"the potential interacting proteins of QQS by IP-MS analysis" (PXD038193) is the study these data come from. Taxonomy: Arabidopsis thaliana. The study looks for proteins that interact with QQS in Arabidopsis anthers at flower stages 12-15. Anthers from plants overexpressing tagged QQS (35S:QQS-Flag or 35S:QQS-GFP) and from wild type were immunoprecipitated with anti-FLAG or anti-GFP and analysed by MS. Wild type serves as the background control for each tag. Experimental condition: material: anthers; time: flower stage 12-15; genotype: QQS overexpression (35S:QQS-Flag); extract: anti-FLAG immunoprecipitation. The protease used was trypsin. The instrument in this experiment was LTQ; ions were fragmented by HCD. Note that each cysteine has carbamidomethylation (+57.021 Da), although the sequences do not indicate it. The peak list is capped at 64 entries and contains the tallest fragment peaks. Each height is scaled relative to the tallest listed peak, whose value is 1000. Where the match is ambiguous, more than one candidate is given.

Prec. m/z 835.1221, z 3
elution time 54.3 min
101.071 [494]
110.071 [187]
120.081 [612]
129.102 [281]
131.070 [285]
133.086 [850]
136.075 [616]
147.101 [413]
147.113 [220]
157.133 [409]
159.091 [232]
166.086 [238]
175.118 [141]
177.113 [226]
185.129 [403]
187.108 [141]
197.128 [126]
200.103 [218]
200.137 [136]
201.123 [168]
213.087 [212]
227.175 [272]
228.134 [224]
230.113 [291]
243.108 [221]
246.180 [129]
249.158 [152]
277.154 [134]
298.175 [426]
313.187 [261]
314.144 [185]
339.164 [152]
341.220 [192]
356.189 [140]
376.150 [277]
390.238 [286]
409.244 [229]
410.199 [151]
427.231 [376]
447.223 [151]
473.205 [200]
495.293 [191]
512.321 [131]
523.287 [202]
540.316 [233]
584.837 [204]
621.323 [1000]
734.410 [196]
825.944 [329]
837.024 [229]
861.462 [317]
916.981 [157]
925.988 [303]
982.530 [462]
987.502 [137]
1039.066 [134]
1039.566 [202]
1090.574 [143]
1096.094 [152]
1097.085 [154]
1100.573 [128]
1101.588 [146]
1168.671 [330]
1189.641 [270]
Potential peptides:
1. IAQNLLEAGPAHVVENLLPDYVK (prob. 0.99)
Calculated monoisotopic mass: 2502.3482 Da
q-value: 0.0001
Measured neutral mass: 2502.344 Da
Residues the ladder does not order: I1-A2, G9-V13, E15-L17, P19-D20
Peaks accounted for:
621.323 → y5
136.075 → Y immonium
101.071 → Q immonium
982.530 → y18 2+
157.133 → a2
185.129 → b2
427.231 → b4
825.944 → y15 2+
861.462 → y16 2+
925.988 → y17 2+
129.102 → y1-H2O
376.150 → internal-PDY
227.175 → internal-LL
1189.641 → y10
313.187 → b3
540.316 → b5
409.244 → y3
228.134 → internal-NL
243.108 → internal-QN
147.113 → y1
200.103 → internal-AQ
213.087 → internal-PD
523.287 → b5-NH3
1039.566 → y19 2+ isotope
734.410 → y6
341.220 → internal-NLL
110.071 → H immonium
314.144 → internal-AQN
916.981 → y17-H2O 2+
1096.094 → y20 2+
410.199 → b4-NH3
1090.574 → y9
200.137 → internal-NL-CO
1039.066 → y19 2+
512.321 → a5
246.180 → y2